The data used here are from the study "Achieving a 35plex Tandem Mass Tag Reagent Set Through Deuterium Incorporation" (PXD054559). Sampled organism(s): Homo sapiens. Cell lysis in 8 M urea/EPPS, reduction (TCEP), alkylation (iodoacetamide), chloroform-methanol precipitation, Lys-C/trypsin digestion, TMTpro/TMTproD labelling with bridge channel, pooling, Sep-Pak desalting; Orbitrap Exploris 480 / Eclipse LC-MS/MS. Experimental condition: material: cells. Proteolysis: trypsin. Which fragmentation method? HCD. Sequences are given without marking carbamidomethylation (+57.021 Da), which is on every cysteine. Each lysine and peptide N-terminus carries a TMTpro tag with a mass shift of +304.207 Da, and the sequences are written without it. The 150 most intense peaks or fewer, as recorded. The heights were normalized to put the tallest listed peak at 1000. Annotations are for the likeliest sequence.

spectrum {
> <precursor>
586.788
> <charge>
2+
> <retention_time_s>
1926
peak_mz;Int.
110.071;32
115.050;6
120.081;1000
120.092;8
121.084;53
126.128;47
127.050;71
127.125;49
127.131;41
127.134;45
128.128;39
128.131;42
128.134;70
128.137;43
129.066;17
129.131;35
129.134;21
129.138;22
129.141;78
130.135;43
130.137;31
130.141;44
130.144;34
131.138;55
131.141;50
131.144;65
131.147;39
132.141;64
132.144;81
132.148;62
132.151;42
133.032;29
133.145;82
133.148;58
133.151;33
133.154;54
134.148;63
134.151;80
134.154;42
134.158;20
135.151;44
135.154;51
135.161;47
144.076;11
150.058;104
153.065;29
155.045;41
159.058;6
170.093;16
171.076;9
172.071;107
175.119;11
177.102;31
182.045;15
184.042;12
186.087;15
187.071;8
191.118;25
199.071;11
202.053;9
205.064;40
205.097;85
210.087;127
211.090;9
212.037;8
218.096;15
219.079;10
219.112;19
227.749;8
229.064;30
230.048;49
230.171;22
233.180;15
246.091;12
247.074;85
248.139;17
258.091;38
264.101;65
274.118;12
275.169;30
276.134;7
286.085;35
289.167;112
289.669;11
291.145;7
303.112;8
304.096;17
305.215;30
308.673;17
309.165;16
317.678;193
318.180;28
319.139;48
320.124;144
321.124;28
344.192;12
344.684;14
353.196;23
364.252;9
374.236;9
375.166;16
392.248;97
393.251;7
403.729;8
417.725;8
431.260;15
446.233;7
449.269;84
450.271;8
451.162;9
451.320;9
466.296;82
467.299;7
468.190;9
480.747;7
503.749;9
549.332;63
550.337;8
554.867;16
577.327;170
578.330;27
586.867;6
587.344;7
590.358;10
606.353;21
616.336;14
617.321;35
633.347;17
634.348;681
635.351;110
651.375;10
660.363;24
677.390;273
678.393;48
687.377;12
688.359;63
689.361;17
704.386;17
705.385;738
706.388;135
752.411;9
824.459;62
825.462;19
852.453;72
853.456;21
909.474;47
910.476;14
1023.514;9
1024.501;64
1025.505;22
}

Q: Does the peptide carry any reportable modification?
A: Nope.

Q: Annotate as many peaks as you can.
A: y1 150.058, y2 264.101, y4 468.190, b1 392.248, b2 449.269, b3 577.327, b4 634.348, b5 705.385, b6 852.453, b7 909.474, b8 1023.514, y2-H2O 246.091, y2-NH3 247.074, y3-H2O 303.112, y3-NH3 304.096, y4-NH3 451.162, b2-H2O 431.260, b4-H2O 616.336, b4-NH3 617.321, b5-H2O 687.377, b5-NH3 688.359, a1 364.252, a3 549.332, a4 606.353, a5 677.390, a6 824.459, int. GA 129.066, int. GN-CO 144.076, int. GN 172.071, int. FG-CO 177.102, int. GQ 186.087, int. AF-CO 191.118, int. FG 205.097, int. AF 219.112, int. GAF 276.134, int. FGN 319.139, F immonium 120.081, whole tag 305.215, tag reporter 126.128, tag reporter 127.125, tag reporter 127.131, tag reporter 127.134, tag reporter 128.128, tag reporter 128.131, tag reporter 128.134, tag reporter 128.137, tag reporter 129.131, tag reporter 129.134, tag reporter 129.138, tag reporter 129.141, tag reporter 130.135, tag reporter 130.137, tag reporter 130.141, tag reporter 130.144, tag reporter 131.138, tag reporter 131.141, tag reporter 131.144, tag reporter 131.147, tag reporter 132.141, tag reporter 132.144, tag reporter 132.148, tag reporter 132.151, tag reporter 133.145, tag reporter 133.148, tag reporter 133.151, tag reporter 133.154, tag reporter 134.148, tag reporter 134.151, tag reporter 134.154, tag reporter 134.158, tag reporter 135.151, tag reporter 135.154, tag reporter 135.161, F immonium+i 121.084, b1+i 393.251, b2+i 450.271, a3+i 550.337, b3+i 578.330, b4+i 635.351, a5+i 678.393, b5-NH3+i 689.361, b5+i 706.388, a6+i 825.462, b6+i 853.456, b7+i 910.476

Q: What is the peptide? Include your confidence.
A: SGQGAFGNM
How sure: 0.99
Alternatives: none

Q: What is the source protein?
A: Large ribosomal subunit protein uL4 (RPL4, P36578), residues 87 to 95.

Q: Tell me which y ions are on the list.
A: y1, y2 and y4.

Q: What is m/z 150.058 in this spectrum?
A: m/z 150.058 represents y1, namely the last residue (M), charge 1+.

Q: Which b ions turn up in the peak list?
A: b1, b2, b3, b4, b5, b6, b7 and b8.